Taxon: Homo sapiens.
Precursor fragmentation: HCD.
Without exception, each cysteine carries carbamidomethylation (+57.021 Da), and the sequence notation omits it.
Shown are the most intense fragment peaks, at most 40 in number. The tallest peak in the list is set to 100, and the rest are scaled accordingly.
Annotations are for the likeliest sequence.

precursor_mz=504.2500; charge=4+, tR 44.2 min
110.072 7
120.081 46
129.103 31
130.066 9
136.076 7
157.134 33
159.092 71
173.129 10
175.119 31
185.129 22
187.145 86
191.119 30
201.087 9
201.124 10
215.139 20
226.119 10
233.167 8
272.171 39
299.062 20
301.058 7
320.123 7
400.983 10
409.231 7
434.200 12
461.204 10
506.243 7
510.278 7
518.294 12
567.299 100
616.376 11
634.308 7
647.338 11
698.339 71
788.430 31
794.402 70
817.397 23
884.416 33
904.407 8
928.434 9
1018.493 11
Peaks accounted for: 175.119 y1 +R, 272.171 y2 +P, 409.231 y3 +H, 510.278 y4 +T, 567.299 y5 +G, 698.339 y6 +M, 884.416 y7 +W, 634.308 y16+++, 185.129 b2 +IA, 817.397 b7, 434.200 y7-NH3++, 157.134 a2, 201.087 int(AE), 461.204 int(PYAE), 110.072 immonium H, 136.076 immonium Y, 159.092 immonium W
Putative peptide: IAEDKPYAELWMGTHPR
Probability correct: 90%
Elemental formula: C91H136N24O26S
Precursor mass error: -3.4 ppm
Bonds covered: 10 of 16
Protein: Mannose-6-phosphate isomerase (MPI, P34949)
Protein positions: 40-56
Order not fixed by the main ion series: E3-Y7, A8-L10